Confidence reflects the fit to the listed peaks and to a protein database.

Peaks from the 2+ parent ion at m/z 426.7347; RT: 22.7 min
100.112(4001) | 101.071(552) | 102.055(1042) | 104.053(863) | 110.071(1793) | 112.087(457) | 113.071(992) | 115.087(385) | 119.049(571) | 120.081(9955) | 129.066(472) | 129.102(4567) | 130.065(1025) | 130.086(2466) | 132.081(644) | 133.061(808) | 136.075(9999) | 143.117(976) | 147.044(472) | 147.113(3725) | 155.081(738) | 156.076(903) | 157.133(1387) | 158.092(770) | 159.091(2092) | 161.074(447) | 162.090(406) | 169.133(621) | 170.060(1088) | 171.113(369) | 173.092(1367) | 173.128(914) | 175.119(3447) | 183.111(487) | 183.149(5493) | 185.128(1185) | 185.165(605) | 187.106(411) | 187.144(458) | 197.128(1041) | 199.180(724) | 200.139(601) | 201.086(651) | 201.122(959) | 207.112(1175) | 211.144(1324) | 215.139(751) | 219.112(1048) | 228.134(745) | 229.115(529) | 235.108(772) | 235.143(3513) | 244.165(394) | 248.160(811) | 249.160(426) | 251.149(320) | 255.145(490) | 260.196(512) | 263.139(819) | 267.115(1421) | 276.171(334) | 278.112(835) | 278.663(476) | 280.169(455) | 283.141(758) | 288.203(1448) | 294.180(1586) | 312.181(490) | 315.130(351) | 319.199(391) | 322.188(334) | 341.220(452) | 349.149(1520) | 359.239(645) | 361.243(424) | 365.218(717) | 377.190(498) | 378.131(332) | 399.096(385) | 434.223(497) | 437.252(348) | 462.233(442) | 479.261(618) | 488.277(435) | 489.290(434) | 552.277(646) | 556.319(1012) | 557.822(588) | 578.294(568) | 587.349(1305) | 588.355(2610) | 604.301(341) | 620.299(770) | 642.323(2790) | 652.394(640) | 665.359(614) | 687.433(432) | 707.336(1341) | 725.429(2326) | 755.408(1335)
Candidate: PIYNAFK
Confidence: 0.99
Other candidates: none found
PTMs: none
Calculated monoisotopic mass: 851.4541 Da
Explained intensity: 39%
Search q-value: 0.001
Observed mass: 851.455 Da
Residues whose order the peaks leave open: none
Peaks accounted for: 136.08 imm Y; 120.08 imm F; 183.15 a2; 129.10 y1-H2O; 147.11 y1; 642.32 y5; 130.09 y1-NH3; 294.18 y2; 349.15 internal-YNA; 755.41 y6; 211.14 b2; 365.22 y3; 479.26 y4; 462.23 y4-NH3; 276.17 y2-H2O

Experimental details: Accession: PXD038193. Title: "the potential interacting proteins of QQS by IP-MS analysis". Species sampled: Arabidopsis thaliana. Proteolysis: trypsin. Instrument: LTQ, HCD.